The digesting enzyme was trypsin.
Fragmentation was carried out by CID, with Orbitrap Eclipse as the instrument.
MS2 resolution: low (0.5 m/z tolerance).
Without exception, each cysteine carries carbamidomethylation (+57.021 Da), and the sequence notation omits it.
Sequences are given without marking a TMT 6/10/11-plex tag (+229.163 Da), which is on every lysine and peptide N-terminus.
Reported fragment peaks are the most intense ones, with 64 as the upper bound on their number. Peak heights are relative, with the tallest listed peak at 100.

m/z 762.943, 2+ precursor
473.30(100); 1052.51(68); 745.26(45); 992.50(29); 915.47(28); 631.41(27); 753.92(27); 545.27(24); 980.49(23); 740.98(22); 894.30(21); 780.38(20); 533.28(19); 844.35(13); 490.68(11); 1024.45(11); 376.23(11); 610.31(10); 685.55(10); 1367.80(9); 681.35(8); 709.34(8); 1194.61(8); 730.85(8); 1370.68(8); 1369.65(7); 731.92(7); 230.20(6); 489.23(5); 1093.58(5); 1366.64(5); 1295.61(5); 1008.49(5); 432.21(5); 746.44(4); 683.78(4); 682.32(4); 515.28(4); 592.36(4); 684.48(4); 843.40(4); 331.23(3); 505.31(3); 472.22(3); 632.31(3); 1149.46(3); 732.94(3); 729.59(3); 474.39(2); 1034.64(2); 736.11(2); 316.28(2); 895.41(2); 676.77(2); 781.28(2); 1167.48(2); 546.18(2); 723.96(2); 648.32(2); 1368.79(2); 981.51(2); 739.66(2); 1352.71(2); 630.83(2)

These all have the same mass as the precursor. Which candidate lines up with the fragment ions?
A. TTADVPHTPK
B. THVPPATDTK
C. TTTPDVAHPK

C fits best. Per candidate, the matched b and y ions number 8 for A, 5 for B and 18 for C.

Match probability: 99%
Peaks accounted for: b1 = 331.23 | y1 = 376.23 | b2 = 432.21 | y2 = 473.30 | y2 M+1 = 474.39 | a3 = 505.31 | b3-H2O = 515.28 | b3 = 533.28 | y3-H2O = 592.36 | y3 = 610.31 | y4 = 681.35 | y4 M+1 = 682.32 | b5 = 745.26 | b5 M+1 = 746.44 | precursor-H2O^2 = 753.92 | y5 = 780.38 | y5 M+1 = 781.28 | b6 = 844.35 | b7 = 915.47 | y7 = 992.50 | a8 = 1024.45 | b8 = 1052.51 | y8 = 1093.58 | b9 = 1149.46 | y9 = 1194.61